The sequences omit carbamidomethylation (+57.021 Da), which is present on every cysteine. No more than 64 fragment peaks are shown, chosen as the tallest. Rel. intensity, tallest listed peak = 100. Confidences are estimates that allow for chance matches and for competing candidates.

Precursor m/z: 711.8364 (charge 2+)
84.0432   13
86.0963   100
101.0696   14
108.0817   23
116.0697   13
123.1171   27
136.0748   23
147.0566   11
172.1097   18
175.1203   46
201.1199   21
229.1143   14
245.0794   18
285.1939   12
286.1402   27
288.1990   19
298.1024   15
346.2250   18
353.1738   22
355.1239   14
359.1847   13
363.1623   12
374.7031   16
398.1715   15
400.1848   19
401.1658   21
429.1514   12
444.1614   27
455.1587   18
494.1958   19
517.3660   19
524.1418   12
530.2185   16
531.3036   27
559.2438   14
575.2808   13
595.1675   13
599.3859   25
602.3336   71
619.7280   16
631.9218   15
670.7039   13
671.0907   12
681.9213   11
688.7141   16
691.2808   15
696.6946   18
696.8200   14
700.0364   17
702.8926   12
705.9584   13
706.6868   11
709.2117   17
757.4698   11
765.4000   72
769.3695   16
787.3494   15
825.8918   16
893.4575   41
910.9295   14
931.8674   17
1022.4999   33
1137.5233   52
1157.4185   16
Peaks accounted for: y1 = 175.1203 | y2 = 288.1990 | y4 = 531.3036 | y5 = 602.3336 | y6 = 765.4000 | y7 = 893.4575 | y8 = 1022.4999 | y9 = 1137.5233 | b3 = 286.1402 | b4 = 401.1658 | b5 = 530.2185 | internal QYA = 363.1623 | E-H2O immonium = 84.0432 | L/I immonium = 86.0963 | Q immonium = 101.0696 | Y immonium = 136.0748
Ranking: {"DGLDEQYAWGLR": "almost certain"}
Mods: none
Molecular formula: C63H91N17O21
Monoisotopic mass: 1421.6575 Da
Mass error: +0.5 ppm
Bond coverage: 8 of 11
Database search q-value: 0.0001
From protein: Quinoprotein glucose dehydrogenase (qgd, I3R3B1)
Location: 289-300
Measured neutral mass: 1421.658 Da

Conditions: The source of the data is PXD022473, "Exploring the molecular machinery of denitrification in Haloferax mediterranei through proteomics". The sample analysed here came from Haloferax mediterranei ATCC 33500. Sample conditions: strain: R-4 (ATCC 33500); material: membrane fraction (detergent micelles); genotype: wild type; treatment: anaerobic with 50 mM nitrate (denitrifying); time: 6 days anaerobic incubation; medium: 20% salt water with 0.5% yeast extract; extract: Triton X-100 solubilised membrane proteins; method: reversed-phase peptide LC, positive ESI QTOF, Auto MS/MS. Proteolysis: trypsin. Fragmentation was done with CID.